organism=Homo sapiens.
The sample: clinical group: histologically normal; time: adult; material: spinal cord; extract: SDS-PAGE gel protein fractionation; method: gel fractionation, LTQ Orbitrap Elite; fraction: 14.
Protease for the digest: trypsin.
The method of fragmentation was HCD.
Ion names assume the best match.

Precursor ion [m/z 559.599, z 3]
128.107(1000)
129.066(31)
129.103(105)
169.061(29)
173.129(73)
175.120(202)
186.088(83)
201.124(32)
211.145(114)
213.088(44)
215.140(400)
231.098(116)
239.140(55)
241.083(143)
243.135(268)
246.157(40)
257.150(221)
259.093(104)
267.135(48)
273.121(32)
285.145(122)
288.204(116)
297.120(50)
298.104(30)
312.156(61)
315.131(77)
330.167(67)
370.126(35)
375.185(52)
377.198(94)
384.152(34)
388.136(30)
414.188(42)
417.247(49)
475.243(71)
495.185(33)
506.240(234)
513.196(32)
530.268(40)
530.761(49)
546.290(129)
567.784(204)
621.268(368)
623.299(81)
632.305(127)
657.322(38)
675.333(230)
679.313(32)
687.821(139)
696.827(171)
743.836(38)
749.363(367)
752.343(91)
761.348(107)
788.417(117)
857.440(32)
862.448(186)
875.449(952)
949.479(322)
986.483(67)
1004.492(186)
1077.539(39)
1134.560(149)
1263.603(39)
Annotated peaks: 128.11 is a1; 621.27 is y5; 749.36 is y6; 949.48 is y8; 506.24 is y4; 257.15 is a2; 567.78 is y10(2+); 175.12 is y1; 862.45 is y7; 696.83 is y12(2+); 1134.56 is y10; 241.08 is internal EE-H2O; 687.82 is y12-H2O(2+); 632.31 is y11(2+); 285.15 is b2; 231.10 is internal EE-CO; 761.35 is y13(2+); 259.09 is internal EE; 377.20 is y3; 752.34 is y13-H2O(2+); 186.09 is internal GQ; 623.30 is y11-H2O(2+); 315.13 is internal EGQ; 173.13 is internal SL-CO; 475.24 is y8(2+); 375.19 is y6(2+); 297.12 is internal EGQ-H2O; 530.76 is y9-NH3(2+); 267.14 is b2-H2O; 414.19 is b3; 530.27 is y9-H2O(2+); 246.16 is y2; 1077.54 is y9; 1263.60 is y11; 370.13 is internal EEE-H2O; 201.12 is internal SL; 273.12 is internal GQS; 388.14 is internal EEE
ID: [Acetyl]-LEEEGQSLKDEMAR - 99%
Modifications: acetylation on the N-terminus; Elemental formula: C68H113N19O28S; Calculated mass: 1675.7723 Da; Explained intensity: 62%; Bonds covered: 13 of 13; Source protein: Glial fibrillary acidic protein (GFAP, P14136); Location: 331-344; Protein's organism: Homo sapiens; Order taken from the database: none